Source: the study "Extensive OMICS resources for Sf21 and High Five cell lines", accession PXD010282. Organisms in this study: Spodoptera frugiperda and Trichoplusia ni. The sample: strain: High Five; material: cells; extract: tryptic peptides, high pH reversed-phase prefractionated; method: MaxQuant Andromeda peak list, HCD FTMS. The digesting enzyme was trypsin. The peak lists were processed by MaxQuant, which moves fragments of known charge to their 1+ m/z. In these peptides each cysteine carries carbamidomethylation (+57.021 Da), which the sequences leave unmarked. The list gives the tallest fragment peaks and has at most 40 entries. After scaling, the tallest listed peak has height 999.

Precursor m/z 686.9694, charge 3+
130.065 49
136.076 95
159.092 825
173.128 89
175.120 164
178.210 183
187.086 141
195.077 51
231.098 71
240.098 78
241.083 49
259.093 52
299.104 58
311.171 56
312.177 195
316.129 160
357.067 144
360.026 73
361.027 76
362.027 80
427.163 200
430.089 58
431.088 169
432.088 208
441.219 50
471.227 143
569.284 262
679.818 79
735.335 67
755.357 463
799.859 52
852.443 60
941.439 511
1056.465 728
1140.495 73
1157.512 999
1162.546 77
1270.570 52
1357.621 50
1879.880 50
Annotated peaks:
y8: 1157.512
immonium W: 159.092
y7: 1056.465
y6: 941.439
y5: 755.357
y4: 569.284
b3-18: 427.163
y2: 312.177
y1: 175.120
int(EW): 316.129
y6^2: 471.227
y8-17: 1140.495
a2: 231.098
b2: 259.093
y10: 1357.621
y3: 441.219
b2-18: 241.083
Peptide call: EEWEQSITN(+0.98)WWQEHR
Conf.: confident
Lower-ranked matches: none found
Modified residues: deamidation on N9; Error: -0.2 ppm; Neutral mass: 2057.886 Da; Order not fixed by the main ion series: W3-Q5, S6-I7